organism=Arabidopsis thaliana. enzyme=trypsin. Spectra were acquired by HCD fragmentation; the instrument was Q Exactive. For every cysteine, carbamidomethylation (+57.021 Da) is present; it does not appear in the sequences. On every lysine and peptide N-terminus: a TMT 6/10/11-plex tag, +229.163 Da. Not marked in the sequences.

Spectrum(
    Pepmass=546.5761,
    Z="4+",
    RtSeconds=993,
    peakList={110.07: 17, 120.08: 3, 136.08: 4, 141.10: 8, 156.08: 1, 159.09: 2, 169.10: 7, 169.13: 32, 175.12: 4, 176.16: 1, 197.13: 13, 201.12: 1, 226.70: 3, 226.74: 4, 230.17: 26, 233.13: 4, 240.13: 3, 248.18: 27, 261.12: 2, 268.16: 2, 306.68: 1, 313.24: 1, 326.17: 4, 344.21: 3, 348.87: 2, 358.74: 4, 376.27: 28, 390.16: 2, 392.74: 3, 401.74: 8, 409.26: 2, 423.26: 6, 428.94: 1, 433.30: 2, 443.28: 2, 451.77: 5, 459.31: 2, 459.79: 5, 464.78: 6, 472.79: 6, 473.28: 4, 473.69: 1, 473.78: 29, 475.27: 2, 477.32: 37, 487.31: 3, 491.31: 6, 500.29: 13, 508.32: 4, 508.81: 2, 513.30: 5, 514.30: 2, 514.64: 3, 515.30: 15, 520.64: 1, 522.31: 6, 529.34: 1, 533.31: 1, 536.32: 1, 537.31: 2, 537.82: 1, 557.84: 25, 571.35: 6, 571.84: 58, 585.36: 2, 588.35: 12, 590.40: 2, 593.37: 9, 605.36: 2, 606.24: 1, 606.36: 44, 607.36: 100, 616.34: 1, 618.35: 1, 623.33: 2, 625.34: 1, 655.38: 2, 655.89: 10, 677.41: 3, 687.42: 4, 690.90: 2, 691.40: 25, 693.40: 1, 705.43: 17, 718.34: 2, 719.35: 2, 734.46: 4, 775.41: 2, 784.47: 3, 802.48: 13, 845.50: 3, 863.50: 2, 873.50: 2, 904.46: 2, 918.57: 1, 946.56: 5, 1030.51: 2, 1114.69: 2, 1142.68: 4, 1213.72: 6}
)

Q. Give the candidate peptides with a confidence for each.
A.
* KEETPVAPAPVETK | firm

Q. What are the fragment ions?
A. 141.10 internal AP-CO, 169.10 internal AP, 169.13 internal PV-CO, 197.13 internal PV, 230.17 cleaved tag, 240.13 internal APA, 268.16 internal PVA, 326.17 internal PVE, 344.21 y4-H2O(2+), 358.74 b2(2+), 376.27 y1, 392.74 y5-H2O(2+), 401.74 y5(2+), 423.26 b3(2+), 459.31 y2-H2O, 464.78 b4-H2O(2+), 473.78 b4(2+), 477.32 y2, 513.30 b5-H2O(2+), 522.31 b5(2+), 533.31 internal PVAPAP, 571.84 b6(2+), 588.35 y3-H2O, 606.36 y3, 607.36 b7(2+), 655.89 b8(2+), 687.42 y4-H2O, 691.40 b9(2+), 705.43 y4, 784.47 y5-H2O, 802.48 y5, 845.50 b3, 918.57 a4, 946.56 b4, 1114.69 a6, 1142.68 b6, 1213.72 b7